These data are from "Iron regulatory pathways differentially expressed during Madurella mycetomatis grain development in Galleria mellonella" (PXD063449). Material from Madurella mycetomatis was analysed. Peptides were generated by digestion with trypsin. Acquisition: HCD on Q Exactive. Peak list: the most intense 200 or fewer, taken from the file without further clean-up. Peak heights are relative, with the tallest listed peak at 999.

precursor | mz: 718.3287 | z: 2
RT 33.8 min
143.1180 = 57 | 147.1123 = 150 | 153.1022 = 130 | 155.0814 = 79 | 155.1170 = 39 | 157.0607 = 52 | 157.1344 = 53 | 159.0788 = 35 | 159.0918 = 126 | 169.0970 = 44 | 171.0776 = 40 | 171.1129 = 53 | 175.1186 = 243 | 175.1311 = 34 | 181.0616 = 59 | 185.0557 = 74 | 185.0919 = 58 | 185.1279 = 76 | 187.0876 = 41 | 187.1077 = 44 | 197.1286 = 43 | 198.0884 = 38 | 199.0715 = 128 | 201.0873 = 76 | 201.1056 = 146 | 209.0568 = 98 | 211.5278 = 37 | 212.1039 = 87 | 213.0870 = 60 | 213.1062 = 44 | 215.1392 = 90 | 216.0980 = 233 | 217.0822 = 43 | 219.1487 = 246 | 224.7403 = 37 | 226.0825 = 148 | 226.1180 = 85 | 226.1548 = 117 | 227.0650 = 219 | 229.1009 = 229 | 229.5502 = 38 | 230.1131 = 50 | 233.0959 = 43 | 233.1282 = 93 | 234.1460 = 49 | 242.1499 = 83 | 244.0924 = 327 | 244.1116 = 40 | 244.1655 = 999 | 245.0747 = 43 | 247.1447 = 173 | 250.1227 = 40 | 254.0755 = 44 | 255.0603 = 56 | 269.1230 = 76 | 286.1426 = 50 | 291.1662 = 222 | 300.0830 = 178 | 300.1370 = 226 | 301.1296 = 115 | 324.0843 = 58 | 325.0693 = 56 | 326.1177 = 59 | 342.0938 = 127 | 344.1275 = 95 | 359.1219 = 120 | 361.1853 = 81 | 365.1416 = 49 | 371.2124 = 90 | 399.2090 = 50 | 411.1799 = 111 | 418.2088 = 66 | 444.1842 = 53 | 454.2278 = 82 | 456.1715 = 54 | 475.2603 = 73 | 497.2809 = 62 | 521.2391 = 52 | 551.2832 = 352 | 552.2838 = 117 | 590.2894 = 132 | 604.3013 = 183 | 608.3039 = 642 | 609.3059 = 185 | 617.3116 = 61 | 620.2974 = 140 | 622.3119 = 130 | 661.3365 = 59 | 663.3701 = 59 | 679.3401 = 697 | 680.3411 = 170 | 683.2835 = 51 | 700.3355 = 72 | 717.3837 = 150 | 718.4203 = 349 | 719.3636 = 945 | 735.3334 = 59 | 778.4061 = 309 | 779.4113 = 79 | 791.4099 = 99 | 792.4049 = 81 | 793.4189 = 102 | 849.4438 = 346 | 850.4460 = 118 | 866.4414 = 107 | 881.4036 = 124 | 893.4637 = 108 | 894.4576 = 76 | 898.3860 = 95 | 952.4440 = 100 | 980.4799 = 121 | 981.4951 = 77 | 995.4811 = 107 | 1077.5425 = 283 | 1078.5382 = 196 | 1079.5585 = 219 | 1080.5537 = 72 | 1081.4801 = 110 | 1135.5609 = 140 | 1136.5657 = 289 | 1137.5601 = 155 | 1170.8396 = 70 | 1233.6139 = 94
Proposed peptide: NEDPMAVAGPYGSK
Match probability: 99%
Modifications: none
Theoretical neutral mass: 1434.6449 Da
Precursor error: -1.4 ppm
Share of listed intensity explained: 37%
Bonds covered: 12 of 13
Source protein: Eukaryotic translation initiation factor 3 subunit L (MMYC01_207783, A0A175VRR6)
Location: 175-188
Neutral mass: 1434.643 Da
Fragment assignments: 679.3401 -> y7 | 608.3039 -> y6 | 551.2832 -> y5 | 849.4438 -> y9 | 244.0924 -> b2 | 778.4061 -> y8 | 1077.5425 -> y11 | 216.0980 -> a2 | 300.1370 -> PMA internal | 291.1662 -> y3 | 227.0650 -> b2-NH3 | 1078.5382 -> y11 isotope | 609.3059 -> y6 isotope | 680.3411 -> y7 isotope | 147.1123 -> y1 | 226.0825 -> b2-H2O | 590.2894 -> y6-H2O | 342.0938 -> b3-NH3 | 980.4799 -> y10 | 359.1219 -> b3 | 850.4460 -> y9 isotope | 552.2838 -> y5 isotope | 344.1275 -> DPM internal | 226.1180 -> AGP internal | 242.1499 -> AVA internal | 454.2278 -> y4 | 779.4113 -> y8 isotope | 661.3365 -> y7-H2O | 456.1715 -> b4 | 234.1460 -> y2